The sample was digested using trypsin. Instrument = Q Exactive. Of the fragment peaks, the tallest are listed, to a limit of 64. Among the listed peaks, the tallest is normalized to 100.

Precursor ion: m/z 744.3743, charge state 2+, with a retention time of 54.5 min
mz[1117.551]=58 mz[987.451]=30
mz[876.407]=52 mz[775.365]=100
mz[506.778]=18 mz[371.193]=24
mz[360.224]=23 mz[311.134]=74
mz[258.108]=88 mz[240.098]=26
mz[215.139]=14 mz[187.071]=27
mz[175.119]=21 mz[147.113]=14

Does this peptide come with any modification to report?
Yes, the peptide carries carbamidomethylation on C10.

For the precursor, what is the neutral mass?
1486.734 Da, calculated as (m/z − 1.00728) × 2.

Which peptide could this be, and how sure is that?
GEALLQTPEC[+57.0215]EIK
How sure: 99%

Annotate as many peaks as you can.
147.113 (y1+) | 187.071 (b2+) | 240.098 (b3-H2O+) | 258.108 (b3+) | 371.193 (b4+) | 775.365 (y6+) | 876.407 (y7+) | 987.451 (y8-NH3+) | 1117.551 (y9+)